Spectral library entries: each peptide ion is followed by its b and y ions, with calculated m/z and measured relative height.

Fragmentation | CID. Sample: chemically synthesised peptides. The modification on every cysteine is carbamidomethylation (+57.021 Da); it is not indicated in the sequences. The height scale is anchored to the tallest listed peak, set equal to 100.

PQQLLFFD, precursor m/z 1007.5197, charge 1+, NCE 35
(354.177,18) = b3
(467.261,21) = b4
(580.345,43) = b5
(654.350,2) = y5
(727.414,98) = b6
(782.408,8) = y6
(874.482,100) = b7

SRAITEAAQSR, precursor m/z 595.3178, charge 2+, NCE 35
(175.119,4) = y1
(244.140,17) = b2
(262.151,5) = y2
(315.178,6) = b3
(365.198,5) = b7++
(381.691,2) = y7++
(390.210,3) = y3
(400.717,9) = b8++
(428.262,11) = b4
(438.233,2) = y8++
(461.247,17) = y4
(464.746,1) = b9++
(473.751,5) = y9++
(508.262,4) = b10++
(529.309,12) = b5
(532.284,98) = y5
(551.802,12) = y10++
(658.352,71) = b6
(661.326,28) = y6
(729.389,27) = b7
(762.374,86) = y7
(800.426,35) = b8
(875.458,34) = y8
(928.485,38) = b9
(946.495,100) = y9
(1015.517,19) = b10

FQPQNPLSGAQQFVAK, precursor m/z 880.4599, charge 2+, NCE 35
(615.289,2) = b5
(720.404,1) = y6
(742.896,100) = y14++
(848.462,6) = y8
(935.495,3) = y9
(1145.631,12) = y11
(1259.674,4) = y12
(1484.786,5) = y14

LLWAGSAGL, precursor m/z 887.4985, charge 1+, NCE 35
(404.214,3) = y5
(413.255,5) = b3
(475.251,26) = y6
(484.292,22) = b4
(541.313,21) = b5
(628.345,26) = b6
(661.330,55) = y7
(699.382,100) = b7
(756.404,61) = b8
(774.414,5) = y8